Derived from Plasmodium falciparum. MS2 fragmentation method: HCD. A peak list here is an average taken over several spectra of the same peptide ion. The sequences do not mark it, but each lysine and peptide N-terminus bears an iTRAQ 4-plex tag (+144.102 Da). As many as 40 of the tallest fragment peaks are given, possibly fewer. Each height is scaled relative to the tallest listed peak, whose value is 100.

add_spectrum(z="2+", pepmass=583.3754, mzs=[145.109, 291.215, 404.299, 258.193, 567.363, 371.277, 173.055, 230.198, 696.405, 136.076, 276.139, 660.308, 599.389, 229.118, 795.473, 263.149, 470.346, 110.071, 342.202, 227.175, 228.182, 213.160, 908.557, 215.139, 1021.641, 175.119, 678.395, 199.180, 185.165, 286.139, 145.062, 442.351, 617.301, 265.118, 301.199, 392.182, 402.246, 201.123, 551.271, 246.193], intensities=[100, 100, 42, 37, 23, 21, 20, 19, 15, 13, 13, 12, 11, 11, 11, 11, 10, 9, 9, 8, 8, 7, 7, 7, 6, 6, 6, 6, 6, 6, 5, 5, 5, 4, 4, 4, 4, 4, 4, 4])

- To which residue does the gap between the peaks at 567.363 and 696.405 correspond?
  The gap amounts to 129.042; the matching residue is glutamate (E) at residue mass 129.043.

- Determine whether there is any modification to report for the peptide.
  No, none.

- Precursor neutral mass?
  (m/z − 1.00728) × 2 = 1164.736 Da.

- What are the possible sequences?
  LLVEYLK (confidence 99%)

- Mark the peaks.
  - imm Y, 136.076
- tag ion, 145.109
- internal-LV-CO, 185.165
- internal-VE-CO, 201.123
- internal-LV, 213.160
- internal-VE, 229.118
- a1, 230.198
- b1, 258.193
- y1, 291.215
- internal-LVE, 342.202
- b2, 371.277
- internal-VEY, 392.182
- y2, 404.299
- a3, 442.351
- b3, 470.346
- y3, 567.363
- b4, 599.389
- y4-H2O, 678.395
- y4, 696.405
- y5, 795.473
- y6, 908.557

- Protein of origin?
  Thymidylate kinase (TMK, Q8I4S1), residues 27 to 33.

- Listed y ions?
  y1, y2, y3, y4, y5 and y6.

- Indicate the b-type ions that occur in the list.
  b1, b2, b3 and b4.